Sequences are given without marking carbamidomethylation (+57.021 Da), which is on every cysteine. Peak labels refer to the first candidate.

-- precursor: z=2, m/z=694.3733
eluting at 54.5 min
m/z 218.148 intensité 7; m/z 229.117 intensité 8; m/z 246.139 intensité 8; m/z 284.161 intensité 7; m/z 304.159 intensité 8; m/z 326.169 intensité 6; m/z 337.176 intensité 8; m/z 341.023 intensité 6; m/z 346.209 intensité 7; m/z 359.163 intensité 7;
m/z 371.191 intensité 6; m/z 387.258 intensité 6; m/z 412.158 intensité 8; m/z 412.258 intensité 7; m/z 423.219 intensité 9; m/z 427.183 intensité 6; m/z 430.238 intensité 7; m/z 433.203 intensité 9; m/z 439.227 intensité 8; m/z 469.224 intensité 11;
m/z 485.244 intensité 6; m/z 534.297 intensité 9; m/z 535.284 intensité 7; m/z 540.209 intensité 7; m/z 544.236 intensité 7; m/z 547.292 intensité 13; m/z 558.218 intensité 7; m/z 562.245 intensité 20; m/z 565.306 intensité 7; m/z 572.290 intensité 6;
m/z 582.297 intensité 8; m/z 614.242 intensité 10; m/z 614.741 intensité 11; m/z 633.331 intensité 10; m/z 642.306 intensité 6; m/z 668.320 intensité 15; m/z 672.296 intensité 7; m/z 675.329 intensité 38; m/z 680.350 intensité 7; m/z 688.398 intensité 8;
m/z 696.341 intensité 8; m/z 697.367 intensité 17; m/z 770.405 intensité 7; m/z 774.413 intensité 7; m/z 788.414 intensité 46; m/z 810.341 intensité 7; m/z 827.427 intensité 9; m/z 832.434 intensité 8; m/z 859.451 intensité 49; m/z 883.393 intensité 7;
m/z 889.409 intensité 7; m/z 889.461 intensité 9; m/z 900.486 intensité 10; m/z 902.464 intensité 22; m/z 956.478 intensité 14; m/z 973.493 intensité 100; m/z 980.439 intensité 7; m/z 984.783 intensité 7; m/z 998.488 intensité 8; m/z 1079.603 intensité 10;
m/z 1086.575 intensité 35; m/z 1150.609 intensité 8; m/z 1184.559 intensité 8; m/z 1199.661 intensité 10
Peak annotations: 304.16 y2 +ER, 433.20 y3 +E, 562.25 y4 +E, 675.33 y5 +L, 788.41 y6 +L, 859.45 y7 +A, 973.49 y8 +N, 1086.58 y9 +L, 1199.66 y10 +L, 544.24 y4-H2O, 770.41 y6-H2O, 284.16 b3-H2O
Leading candidate: STLLNALLEEER
Reliability: high
Alternatives: none close
Modified residues: none
Elemental formula: C59H102N16O22
Backbone bonds with an ion: 9 of 11
Neutral mass: 1386.732 Da
Stretches of unproven order: S1-T2, E11-R12

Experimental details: This sample is of Arabidopsis thaliana origin. Conditions of this sample: extract: IgG bead affinity purification, in-gel tryptic digest. Digestion enzyme: trypsin. Instrument: maXis.